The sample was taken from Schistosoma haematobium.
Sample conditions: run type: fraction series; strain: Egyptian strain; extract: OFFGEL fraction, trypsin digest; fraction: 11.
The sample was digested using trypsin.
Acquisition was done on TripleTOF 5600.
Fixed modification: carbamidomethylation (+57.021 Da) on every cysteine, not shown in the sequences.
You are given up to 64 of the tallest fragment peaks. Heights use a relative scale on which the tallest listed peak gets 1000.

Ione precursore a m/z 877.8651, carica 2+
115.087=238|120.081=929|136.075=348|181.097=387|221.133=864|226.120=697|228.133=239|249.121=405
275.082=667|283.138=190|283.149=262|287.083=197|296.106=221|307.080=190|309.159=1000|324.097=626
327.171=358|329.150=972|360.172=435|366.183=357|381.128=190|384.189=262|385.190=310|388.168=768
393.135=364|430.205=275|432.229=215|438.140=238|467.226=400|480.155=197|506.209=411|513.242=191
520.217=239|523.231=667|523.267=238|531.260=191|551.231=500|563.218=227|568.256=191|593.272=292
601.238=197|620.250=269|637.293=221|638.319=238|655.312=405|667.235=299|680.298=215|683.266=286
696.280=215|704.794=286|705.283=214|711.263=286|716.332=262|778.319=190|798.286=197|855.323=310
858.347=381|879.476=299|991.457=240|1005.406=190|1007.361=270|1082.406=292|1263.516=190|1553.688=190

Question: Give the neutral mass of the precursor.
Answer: 1753.716 Da [(m/z − 1.00728) × 2].

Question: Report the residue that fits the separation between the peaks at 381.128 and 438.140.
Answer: The spacing of 57.012 matches glycine (G), whose residue mass is 57.021.

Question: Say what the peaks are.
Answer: 309.159 (int(PQT-H2O)), 329.150 (y(2)), 120.081 (F immonium), 388.168 (int(CGGL)), 275.082 (int(CGG)), 324.097 (b(2)), 551.231 (b(5)), 655.312 (y(5)), 327.171 (int(PQT)), 136.075 (Y immonium), 855.323 (b(8)), 1082.406 (b(11)-H2O), 683.266 (a(6)), 711.263 (b(6)), 430.205 (y(3)), 384.189 (int(TGPQ)), 438.140 (b(4)), 296.106 (a(2)), 637.293 (y(5)-H2O), 798.286 (b(7)), 381.128 (b(3))

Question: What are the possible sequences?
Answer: YCGGLCSGSTGPQTFY, 0.99

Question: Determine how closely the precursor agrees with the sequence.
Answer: By calculation the m/z is 877.8611, which means an error of +4.6 ppm.

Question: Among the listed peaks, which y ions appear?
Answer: y2, y3 and y5.

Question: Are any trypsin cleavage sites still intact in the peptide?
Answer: It has none.